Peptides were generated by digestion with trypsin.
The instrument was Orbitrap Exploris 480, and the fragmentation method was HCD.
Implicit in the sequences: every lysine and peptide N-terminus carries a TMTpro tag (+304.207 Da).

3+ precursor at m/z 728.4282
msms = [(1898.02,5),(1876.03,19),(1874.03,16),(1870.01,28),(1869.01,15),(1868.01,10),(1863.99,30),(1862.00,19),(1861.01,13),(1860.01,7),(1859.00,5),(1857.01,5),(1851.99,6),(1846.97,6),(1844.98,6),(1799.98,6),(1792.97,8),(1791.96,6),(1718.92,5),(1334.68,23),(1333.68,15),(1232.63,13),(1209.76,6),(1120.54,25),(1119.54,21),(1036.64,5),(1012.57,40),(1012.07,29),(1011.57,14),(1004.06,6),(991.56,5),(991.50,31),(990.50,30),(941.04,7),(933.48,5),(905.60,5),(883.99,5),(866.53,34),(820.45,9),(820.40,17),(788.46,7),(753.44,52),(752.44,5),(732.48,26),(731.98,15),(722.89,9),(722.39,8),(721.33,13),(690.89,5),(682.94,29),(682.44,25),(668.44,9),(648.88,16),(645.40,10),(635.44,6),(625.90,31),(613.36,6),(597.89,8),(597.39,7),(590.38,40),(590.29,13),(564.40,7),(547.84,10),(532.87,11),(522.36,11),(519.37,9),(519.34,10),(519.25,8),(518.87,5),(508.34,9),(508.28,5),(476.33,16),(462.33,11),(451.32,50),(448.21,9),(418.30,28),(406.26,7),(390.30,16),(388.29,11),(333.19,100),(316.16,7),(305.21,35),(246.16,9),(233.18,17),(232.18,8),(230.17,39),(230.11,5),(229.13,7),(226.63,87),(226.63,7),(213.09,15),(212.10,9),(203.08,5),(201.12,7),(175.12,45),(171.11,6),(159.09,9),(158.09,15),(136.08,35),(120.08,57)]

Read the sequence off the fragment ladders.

The 3+ precursor ion, m/z 728.4282, has neutral mass 2182.263 Da.

Stepping through the y ions from the C-terminus, beginning from water plus a proton (19.018):
y1 175.12: +156.10 = R
y2 246.16: +71.04 = A
y3 333.19: +87.03 = S
y4 448.21: +115.02 = D
y5 519.25: +71.04 = A
y6 590.29: +71.04 = A
y7 721.33: +131.04 = M
y8 820.40: +99.07 = V
y9 933.48: +113.08 = L/I
y10 990.50: +57.02 = G
y11 1119.54: +129.04 = E
y12 1232.63: +113.09 = L/I
y13 1333.68: +101.05 = T
Remainder from the last y ion to MH+: 849.59 = a gap that could be K(+304.21) + L/I, after taking off the terminal +304.21

From these steps alone: {849.59}TLEGLVMAADSAR. Leu and Ile weigh the same, so both are written L.

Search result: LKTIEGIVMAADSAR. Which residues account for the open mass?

[TMTpro]-LK[TMTpro] accounts for the 849.59 gap (calc. 849.593).
The peptide's calculated mass is 2182.264 Da.

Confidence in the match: 0.99
Explained peaks: 175.12 y1, 246.16 y2, 333.19 y3, 448.21 y4, 519.25 y5, 590.29 y6, 721.33 y7, 820.40 y8, 933.48 y9, 990.50 y10, 1119.54 y11, 1232.63 y12, 1333.68 y13, 418.30 b1, 476.33 b3^2+, 532.87 b4^2+, 597.39 b5^2+, 625.90 b6^2+, 682.44 b7^2+, 731.98 b8^2+, 158.09 y1-NH3, 229.13 y2-NH3, 316.16 y3-NH3, 390.30 a1, 305.21 cleaved tag, 597.89 b5^2+ isotope, 682.94 b7^2+ isotope, 732.48 b8^2+ isotope, 991.50 y10 isotope, 1120.54 y11 isotope, 1334.68 y13 isotope